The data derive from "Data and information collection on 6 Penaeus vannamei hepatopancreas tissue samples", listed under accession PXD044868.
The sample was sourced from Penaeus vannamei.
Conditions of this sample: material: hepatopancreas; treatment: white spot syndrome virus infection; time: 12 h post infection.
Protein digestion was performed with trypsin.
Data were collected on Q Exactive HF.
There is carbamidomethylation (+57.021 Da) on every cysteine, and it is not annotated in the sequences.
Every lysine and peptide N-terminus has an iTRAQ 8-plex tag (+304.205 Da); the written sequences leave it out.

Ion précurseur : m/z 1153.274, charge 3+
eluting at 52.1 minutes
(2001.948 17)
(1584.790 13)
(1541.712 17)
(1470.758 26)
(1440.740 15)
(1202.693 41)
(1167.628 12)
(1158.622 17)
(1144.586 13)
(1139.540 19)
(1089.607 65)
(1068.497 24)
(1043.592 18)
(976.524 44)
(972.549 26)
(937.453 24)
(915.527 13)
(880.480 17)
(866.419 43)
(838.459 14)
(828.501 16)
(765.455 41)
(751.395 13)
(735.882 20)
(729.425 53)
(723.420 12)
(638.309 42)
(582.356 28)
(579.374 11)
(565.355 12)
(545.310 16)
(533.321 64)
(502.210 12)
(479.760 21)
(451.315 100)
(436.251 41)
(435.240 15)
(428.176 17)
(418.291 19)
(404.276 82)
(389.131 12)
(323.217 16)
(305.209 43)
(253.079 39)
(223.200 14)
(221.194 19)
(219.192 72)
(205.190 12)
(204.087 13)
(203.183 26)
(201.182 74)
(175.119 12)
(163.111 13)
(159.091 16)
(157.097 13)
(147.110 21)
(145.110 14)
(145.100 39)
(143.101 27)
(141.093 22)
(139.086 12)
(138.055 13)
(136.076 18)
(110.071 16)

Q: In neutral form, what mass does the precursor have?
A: 3456.800 Da, i.e. (m/z − 1.00728) × 3.

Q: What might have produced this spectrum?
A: VEPSTSAIITDDGIGINPSQDAGSVFMK (prob. 99%)

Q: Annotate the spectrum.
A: 451.315 y1 | 404.276 b1 | 1089.607 b8 | 533.321 b2 | 729.425 y3 | 976.524 b7 | 1202.693 b9 | 582.356 y2 | 1470.758 y11 | 972.549 y6 | 735.882 y11²⁺ | 1043.592 y7 | 428.176 int. PSQD | 1158.622 y8 | 828.501 y4 | 915.527 y5 | 1584.790 y12 | 389.131 int. TDDG
Probably mixed in: MSDLDAMATSVDWQK/2 at m/z 1153.59, with 579.374 y2 | 638.309 b3 | 751.395 b4 | 765.455 y3 | 866.419 b5 | 880.480 y4 | 937.453 b6 | 1068.497 b7 | 1139.540 b8 | 1167.628 y7 | 1440.740 y10 | 1541.712 b12